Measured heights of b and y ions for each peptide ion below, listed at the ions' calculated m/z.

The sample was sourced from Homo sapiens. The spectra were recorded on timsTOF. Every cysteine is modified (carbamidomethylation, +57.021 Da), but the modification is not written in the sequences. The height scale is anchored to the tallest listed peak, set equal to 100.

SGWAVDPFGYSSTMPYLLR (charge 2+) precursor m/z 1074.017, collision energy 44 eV
331.140 66 b3
401.287 100 y3
402.177 97 b4
501.246 94 b5
564.350 27 y4
616.273 50 b6
661.403 67 y5
713.325 27 b7
792.444 60 y6
860.394 22 b8
893.491 48 y7
917.415 54 b9
980.523 30 y8
1067.555 72 y9
1080.479 67 b10
1287.640 38 y11
1355.590 77 b13
1434.709 34 y12

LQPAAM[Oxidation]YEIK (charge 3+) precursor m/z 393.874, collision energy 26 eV
260.197 95 y2
421.210 92 y7^2+
628.312 100 b6
770.375 65 y6
791.376 30 b7
938.465 44 y8

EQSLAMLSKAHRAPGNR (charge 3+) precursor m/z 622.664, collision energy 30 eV
335.691 15 y6^2+
345.140 23 b3
458.225 10 b4
530.279 15 b10^2+
547.302 20 y10^2+
603.844 19 y11^2+
669.365 4 y12^2+
670.374 17 y6
676.859 10 b12^2+
704.883 100 y13^2+
761.425 25 y14^2+
868.970 16 y16^2+
1093.597 4 y10

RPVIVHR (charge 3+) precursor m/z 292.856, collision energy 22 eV
254.161 44 b2
312.178 35 y2
353.230 32 b3
411.246 100 y3
466.314 33 b4
524.330 37 y4
623.399 20 y5

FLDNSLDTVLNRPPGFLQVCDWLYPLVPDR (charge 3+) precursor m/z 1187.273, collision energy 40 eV
387.199 100 y3
486.267 26 y4
696.404 48 y6
805.373 23 b7
859.467 31 y7
887.453 57 y14^2+
893.960 41 b16^2+
906.420 73 b8
972.551 38 y8
1064.065 44 b19^2+
1086.551 54 y18^2+
1118.573 32 b10
1164.602 69 y19^2+
1201.594 34 b21^2+
1232.616 78 b11
1278.165 33 y21^2+
1294.634 81 b22^2+
1388.717 44 b12
1432.707 32 b24^2+
1433.688 49 y11
1435.737 64 y24^2+
1492.279 36 y25^2+
1532.757 35 y12
1587.310 27 b27^2+

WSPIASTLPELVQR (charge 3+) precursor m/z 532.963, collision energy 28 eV
274.119 77 b2
303.178 58 y2
371.171 54 b3
371.216 79 y6^2+
402.246 39 y3
427.758 38 y7^2+
484.255 28 b4
515.330 42 y4
555.293 19 b5
642.325 51 b6
644.373 37 y5
741.425 100 y6
743.372 38 b7
854.509 30 y7
856.456 32 b8
953.509 34 b9
955.557 15 y8
1042.589 14 y9
1082.552 31 b10

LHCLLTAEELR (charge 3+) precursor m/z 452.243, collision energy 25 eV
251.150 43 b2
359.690 31 y6^2+
369.702 34 b6^2+
411.181 100 b3
417.246 58 y3
524.265 36 b4
546.288 40 y4
617.325 29 y5
637.349 33 b5
718.373 17 y6
738.397 44 b6
809.434 18 b7
831.457 20 y7

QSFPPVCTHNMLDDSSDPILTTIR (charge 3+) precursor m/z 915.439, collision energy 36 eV
363.166 17 b3
490.298 77 y4
603.382 51 y5
650.284 67 b11^2+
666.836 56 y12^2+
706.826 89 b12^2+
716.466 26 y6
723.378 64 y13^2+
764.340 13 b13^2+
788.898 16 y14^2+
813.519 30 y7
908.885 37 b16^2+
914.449 100 y16^2+
917.419 41 b8
928.546 24 y8
1015.578 21 y9
1071.467 33 b19^2+
1094.522 38 y19^2+
1143.049 44 y20^2+
1191.575 62 y21^2+
1217.637 40 y11
1265.109 35 y22^2+
1299.561 38 b11
1332.664 15 y12

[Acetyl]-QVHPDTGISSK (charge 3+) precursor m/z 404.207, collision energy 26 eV
234.145 54 y2
270.145 64 b2
321.177 100 y3
407.204 39 b3
434.261 72 y4
471.238 72 y9^2+
491.282 82 y5
504.257 39 b4
592.330 32 y6
619.283 28 b5
707.357 21 y7
777.353 62 b7
804.410 93 y8